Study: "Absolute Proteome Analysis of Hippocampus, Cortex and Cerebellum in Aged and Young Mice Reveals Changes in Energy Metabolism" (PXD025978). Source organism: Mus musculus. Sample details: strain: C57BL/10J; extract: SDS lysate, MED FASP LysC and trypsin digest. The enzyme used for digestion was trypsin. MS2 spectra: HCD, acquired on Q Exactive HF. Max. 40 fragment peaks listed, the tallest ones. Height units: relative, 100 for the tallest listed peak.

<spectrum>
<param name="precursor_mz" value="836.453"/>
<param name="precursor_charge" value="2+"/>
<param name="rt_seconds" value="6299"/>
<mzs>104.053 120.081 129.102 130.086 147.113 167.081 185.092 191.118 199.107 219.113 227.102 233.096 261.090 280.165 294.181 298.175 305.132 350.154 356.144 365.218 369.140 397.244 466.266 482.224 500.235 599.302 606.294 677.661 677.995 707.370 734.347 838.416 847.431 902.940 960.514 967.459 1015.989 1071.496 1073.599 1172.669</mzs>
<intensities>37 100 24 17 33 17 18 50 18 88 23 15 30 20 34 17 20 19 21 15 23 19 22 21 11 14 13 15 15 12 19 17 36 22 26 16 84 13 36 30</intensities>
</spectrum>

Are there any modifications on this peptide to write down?
The answer is no.

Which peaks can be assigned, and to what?
129.102 -> y1-H2O; 130.086 -> y1-NH3; 147.113 -> y1; 280.165 -> PSI-H2O internal; 298.175 -> PSI internal; 369.140 -> b4-H2O; 397.244 -> PSIV internal; 482.224 -> b5-H2O; 500.235 -> b5; 599.302 -> b6; 606.294 -> y5; 734.347 -> y6; 847.431 -> y7; 960.514 -> y8; 1073.599 -> y9; 1172.669 -> y10

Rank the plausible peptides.
SDPSIVLLLQCDIQK
Confidence: 99%

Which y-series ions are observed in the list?
y1, y5, y6, y7, y8, y9 and y10.